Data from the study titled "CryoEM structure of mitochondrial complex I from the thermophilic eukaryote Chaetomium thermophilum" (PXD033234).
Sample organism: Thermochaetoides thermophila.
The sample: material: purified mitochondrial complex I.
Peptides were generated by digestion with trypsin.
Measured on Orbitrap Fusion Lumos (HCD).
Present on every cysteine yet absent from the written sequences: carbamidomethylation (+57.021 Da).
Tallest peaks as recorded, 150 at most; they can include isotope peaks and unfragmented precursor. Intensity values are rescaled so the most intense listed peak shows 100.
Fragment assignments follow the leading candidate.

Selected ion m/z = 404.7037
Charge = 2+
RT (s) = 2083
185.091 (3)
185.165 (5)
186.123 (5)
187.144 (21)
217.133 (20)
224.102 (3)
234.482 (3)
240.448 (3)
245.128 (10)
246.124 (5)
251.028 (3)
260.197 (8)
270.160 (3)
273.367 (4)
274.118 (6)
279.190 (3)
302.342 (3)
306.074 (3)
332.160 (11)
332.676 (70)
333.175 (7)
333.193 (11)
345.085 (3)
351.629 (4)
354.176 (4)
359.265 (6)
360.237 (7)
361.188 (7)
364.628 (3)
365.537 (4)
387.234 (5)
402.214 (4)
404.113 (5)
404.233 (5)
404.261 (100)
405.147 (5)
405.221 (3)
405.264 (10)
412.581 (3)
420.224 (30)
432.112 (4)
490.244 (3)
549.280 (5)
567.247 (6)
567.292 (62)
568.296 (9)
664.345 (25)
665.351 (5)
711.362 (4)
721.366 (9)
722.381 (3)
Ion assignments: {"333.19": "y2 +WK", "420.22": "y3 +S", "567.29": "y4 +F", "664.35": "y5 +P", "332.68": "y5 2+", "721.37": "y6 +G", "361.19": "y6 2+", "402.21": "y3-H2O", "549.28": "y4-H2O", "224.10": "b3-H2O", "217.13": "int(PF-CO)", "245.13": "int(PF)", "246.12": "int(SW-CO)", "274.12": "int(SW)", "332.16": "int(PFS)", "333.18": "y5 2+ isotope", "568.30": "y4 isotope", "665.35": "y5 isotope"}
Best candidate: SGPFSWK
Confidence in the match: very strong, 99%
Chemical formula: C39H53N9O10; Explained intensity: 54%; Backbone bonds with an ion: 5 of 6; Source protein: Cytochrome c oxidase-like protein (CTHT_0014210, G0S1N2); Protein positions: 72-78; Measured neutral mass: 807.393 Da